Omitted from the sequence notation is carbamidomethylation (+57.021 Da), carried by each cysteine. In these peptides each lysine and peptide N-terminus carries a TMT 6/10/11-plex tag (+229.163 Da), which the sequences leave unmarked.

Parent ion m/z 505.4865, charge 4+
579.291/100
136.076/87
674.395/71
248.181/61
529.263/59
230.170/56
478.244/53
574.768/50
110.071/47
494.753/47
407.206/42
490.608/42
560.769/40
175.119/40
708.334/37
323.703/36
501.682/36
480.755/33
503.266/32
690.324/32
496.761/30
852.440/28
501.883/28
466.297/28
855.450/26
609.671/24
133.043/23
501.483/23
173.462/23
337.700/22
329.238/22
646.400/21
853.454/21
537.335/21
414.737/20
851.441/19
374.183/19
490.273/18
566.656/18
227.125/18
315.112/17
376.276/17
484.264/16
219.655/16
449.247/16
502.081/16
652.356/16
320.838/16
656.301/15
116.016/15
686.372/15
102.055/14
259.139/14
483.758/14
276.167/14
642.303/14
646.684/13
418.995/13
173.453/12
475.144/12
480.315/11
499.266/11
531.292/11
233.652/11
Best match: LHGHPGCCYETAMTR
P(correct): 99%
Modified residues: only the fixed ones | Chemical formula: C81[13C]4H132N25[15N]O25S3 | Calculated monoisotopic mass: 2017.9124 Da | Error: +2.2 ppm | Matched intensity: 48% | Bonds covered: 12 of 14 | Organism: Homo sapiens | Precursor neutral mass: 2017.917 Da | Order not fixed by the main ion series: L1-H2, P5-G6
Annotated peaks: y1 = 175.119; y2 = 276.167; y3 = 407.206; y4 = 478.244; y5 = 579.291; y6 = 708.334; b2 = 480.315; b3 = 537.335; b4 = 674.395; b4++ = 337.700; b6++ = 414.737; b7++ = 494.753; b8++ = 574.768; b9++ = 656.301; y2-NH3 = 259.139; y6-H2O = 690.324; a4 = 646.400; int(PGC) = 315.112; int(PGCC) = 475.144; Imm-E = 102.055; Imm-H = 110.071; Imm-C(cam) = 133.043; Imm-Y = 136.076; whole tag = 230.170

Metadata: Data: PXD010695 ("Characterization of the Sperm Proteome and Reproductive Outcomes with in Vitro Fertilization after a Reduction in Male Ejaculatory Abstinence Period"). The sample under study is from Homo sapiens. Conditions of this sample: material: sperm from semen; clinical group: normal. For digestion, trypsin was used. Setup: Orbitrap Fusion, HCD.